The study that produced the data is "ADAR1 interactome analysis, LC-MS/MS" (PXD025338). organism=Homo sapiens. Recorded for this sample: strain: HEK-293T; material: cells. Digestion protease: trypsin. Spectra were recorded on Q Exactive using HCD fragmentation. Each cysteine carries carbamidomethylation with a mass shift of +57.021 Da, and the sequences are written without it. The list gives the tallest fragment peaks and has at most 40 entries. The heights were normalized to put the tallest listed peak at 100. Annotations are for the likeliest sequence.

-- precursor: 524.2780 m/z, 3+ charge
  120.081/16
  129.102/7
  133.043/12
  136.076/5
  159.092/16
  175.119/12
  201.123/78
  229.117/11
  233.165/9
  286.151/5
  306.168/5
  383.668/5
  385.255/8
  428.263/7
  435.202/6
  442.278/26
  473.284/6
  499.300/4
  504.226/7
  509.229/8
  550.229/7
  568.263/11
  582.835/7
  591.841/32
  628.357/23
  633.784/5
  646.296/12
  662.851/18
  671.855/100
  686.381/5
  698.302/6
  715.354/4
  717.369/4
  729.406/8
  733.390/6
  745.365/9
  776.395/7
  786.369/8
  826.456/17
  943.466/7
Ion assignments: 175.12 (y1) | 385.26 (y3) | 442.28 (y4) | 628.36 (y5) | 729.41 (y6) | 826.46 (y7) | 591.84 (y10 2+) | 671.86 (y11 2+) | 229.12 (b2) | 646.30 (b5) | 745.37 (b6) | 943.47 (b8) | 306.17 (y5-NH3 2+) | 582.84 (y10-H2O 2+) | 662.85 (y11-H2O 2+) | 201.12 (a2) | 717.37 (a6) | 133.04 (Imm-C(cam)) | 159.09 (Imm-W)
Potential peptides:
#1 DLCTRVPTWGPLR, probability 99%
Source protein: Interleukin enhancer-binding factor 3 (ILF3, Q12906); Residues: 235-247; Organism: Homo sapiens; Precursor neutral mass: 1569.812 Da